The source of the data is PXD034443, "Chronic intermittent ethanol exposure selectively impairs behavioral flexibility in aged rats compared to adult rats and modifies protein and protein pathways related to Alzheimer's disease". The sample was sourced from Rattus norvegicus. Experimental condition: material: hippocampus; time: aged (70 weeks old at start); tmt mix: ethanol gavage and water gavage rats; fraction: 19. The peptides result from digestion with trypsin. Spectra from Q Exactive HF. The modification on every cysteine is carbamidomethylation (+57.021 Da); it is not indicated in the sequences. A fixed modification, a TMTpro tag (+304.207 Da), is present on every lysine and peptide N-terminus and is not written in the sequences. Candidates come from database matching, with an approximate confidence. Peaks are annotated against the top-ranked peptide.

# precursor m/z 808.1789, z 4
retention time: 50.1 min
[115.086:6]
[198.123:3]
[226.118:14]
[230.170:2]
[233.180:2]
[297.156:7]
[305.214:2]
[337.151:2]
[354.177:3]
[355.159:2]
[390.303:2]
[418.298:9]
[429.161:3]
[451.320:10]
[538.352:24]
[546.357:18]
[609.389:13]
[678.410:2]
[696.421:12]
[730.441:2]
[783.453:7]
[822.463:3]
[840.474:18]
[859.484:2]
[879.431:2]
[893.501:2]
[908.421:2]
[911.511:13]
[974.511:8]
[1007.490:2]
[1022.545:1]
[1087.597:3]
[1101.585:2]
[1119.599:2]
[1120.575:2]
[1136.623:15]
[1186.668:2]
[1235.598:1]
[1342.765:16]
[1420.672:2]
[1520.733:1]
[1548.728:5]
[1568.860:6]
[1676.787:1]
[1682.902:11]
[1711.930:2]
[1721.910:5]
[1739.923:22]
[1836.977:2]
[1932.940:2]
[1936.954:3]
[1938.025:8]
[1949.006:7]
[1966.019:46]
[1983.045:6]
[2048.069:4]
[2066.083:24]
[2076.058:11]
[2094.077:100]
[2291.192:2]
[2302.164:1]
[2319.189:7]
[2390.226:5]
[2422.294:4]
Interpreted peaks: 451.320 y1 +K; 538.352 y2 +S; 609.389 y3 +A; 696.421 y4 +S; 783.453 y5 +S; 840.474 y6 +G; 911.511 y7 +A; 1136.623 y9 +PQ; 418.298 b1 +I; 546.357 b2 +Q; 730.441 b4 +PS; 859.484 b5 +E; 974.511 b6 +D; 1087.597 b7 +I; 1186.668 b8 +V; 1342.765 b9 +R; 1568.860 b11 +PE; 1682.902 b12 +N; 1739.923 b13 +G; 1836.977 b14 +P; 1966.019 b15 +E; 2094.077 b16 +Q; 2319.189 b18 +PQ; 2390.226 b19 +A; 678.410 y4-H2O; 822.463 y6-H2O; 893.501 y7-H2O; 1022.545 y8-NH3; 1119.599 y9-NH3; 1721.910 b13-H2O; 1949.006 b15-NH3; 2076.058 b16-H2O; 2302.164 b18-NH3; 390.303 a1; 1711.930 a13; 1938.025 a15; 2066.083 a16; 2291.192 a18; 198.123 int(QP-CO); 226.118 int(QP); 297.156 int(PQA); 337.151 int(PEQ-H2O); 354.177 int(QPQ); 355.159 int(PEQ); 429.161 int(PSED); 305.214 cleaved tag
Leading candidate: IQPSEDIVRPENGPEQPQAGSSASK
Confidence in the match: 0.99
Modifications: only the fixed ones
Calculated monoisotopic mass: 3228.6872 Da
Error: -0.2 ppm
Backbone bonds with an ion: 21 of 24
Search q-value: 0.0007
Protein: Sodium- and chloride-dependent GABA transporter 1 (Slc6a1, P23978)
Specificity: one end was not made by the enzyme
Residues the ladder does not order: P3-S4, P10-E11, P17-Q18